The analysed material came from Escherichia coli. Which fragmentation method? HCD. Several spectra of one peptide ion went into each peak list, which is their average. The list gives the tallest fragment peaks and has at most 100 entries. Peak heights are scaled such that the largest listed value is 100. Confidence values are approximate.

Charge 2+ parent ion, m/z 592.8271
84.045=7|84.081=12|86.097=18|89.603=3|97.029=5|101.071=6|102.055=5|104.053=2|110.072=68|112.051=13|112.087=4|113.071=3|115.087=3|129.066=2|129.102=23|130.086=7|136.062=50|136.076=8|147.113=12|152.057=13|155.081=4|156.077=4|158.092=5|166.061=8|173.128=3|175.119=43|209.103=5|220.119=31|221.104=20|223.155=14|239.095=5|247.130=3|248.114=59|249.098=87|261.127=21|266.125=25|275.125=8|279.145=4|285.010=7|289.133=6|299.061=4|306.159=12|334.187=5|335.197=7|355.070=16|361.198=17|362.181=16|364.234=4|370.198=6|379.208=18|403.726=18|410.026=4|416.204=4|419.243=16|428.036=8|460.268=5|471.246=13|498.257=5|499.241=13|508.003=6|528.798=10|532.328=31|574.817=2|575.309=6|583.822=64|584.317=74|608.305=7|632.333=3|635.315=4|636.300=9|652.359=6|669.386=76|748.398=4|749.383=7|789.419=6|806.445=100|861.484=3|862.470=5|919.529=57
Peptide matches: {"QHIHHLIMR": "99%"}
Mods: none | Elemental formula: C52H85N19O11S | Calculated monoisotopic mass: 1183.6397 Da | Backbone bonds with an ion: 8 of 8
Fragment matches: 175.119 = y1; 306.159 = y2; 419.243 = y3; 532.328 = y4; 669.386 = y5; 335.197 = y5^2; 806.445 = y6; 403.726 = y6^2; 919.529 = y7; 460.268 = y7^2; 528.798 = y8^2; 266.125 = b2; 379.208 = b3; 158.092 = y1-NH3; 289.133 = y2-NH3; 652.359 = y5-NH3; 789.419 = y6-NH3; 248.114 = b2-H2O; 249.098 = b2-NH3; 361.198 = b3-H2O; 362.181 = b3-NH3; 498.257 = b4-H2O; 499.241 = b4-NH3; 635.315 = b5-H2O; 636.300 = b5-NH3; 748.398 = b6-H2O; 749.383 = b6-NH3; 861.484 = b7-H2O; 862.470 = b7-NH3; 101.071 = a1; 583.822 = p-H2O^2; 584.317 = p-NH3^2; 247.130 = internal HH-CO; 275.125 = internal HH; 364.234 = internal HLI; 84.045 = Imm-Q-NH3; 86.097 = Imm-L/I; 104.053 = Imm-M; 110.072 = Imm-H; 112.087 = Imm-R-NH3